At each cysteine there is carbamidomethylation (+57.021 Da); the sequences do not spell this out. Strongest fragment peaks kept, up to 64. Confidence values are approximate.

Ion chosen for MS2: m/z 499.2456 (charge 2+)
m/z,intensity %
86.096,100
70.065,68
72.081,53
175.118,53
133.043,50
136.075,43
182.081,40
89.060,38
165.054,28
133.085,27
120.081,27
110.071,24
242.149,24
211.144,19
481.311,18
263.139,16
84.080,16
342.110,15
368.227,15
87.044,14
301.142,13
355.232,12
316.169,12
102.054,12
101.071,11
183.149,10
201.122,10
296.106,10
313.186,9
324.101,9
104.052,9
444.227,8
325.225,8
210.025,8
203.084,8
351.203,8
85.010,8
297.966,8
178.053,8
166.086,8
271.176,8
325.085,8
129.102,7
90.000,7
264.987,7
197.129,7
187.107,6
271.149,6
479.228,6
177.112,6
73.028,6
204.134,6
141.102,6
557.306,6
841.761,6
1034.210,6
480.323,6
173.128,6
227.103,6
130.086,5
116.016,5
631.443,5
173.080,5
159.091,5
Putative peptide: IQLAMVCY (favoured, 75%); else something else (outside chance, 25%)
What each peak is: imm. V (72.081) | imm. L/I (86.096) | imm. Q (101.071) | imm. M (104.052) | imm. C(cam) (133.043) | imm. Y (136.075) | y1 (182.081) | b2 (242.149) | internal QLA (313.186) | internal LAM (316.169) | y2-H2O (324.101) | y2 (342.110) | b3 (355.232) | internal QLAM (444.227) | b5 (557.306)

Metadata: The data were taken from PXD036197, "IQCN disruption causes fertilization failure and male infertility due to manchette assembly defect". Organism(s): Mus musculus. The sample: strain: C57BL/6J; material: testis; time: 8 weeks of age; extract: calmodulin immunoprecipitation eluate. Proteolysis was carried out with trypsin. The peptides were measured on Q Exactive HF. Processing: isotope clusters collapsed and converted to charge 1; other peaks left as measured.